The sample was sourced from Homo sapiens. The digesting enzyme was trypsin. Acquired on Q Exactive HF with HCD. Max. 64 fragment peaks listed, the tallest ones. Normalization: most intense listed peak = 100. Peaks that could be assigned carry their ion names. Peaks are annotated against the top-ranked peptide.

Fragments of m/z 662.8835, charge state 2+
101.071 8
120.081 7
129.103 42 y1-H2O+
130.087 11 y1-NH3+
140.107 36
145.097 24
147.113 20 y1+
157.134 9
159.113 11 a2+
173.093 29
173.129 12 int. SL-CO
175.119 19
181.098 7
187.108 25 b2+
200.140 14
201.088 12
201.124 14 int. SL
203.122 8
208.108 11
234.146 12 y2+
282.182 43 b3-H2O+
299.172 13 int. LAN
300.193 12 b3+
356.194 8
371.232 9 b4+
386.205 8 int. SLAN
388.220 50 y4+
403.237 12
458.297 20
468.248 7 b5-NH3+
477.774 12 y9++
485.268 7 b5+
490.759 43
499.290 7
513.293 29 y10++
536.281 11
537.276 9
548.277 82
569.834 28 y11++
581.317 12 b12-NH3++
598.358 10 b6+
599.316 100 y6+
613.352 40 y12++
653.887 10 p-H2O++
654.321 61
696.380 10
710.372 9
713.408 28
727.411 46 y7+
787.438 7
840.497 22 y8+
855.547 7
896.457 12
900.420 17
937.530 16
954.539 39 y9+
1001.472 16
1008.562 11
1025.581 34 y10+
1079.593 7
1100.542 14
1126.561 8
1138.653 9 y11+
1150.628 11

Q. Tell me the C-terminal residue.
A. Lysine, written K.

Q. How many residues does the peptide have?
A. Length: 13 residues.

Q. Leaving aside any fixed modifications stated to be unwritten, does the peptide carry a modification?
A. The answer is no.

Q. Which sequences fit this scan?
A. VSLANLKPNPGSK
P(correct): 99%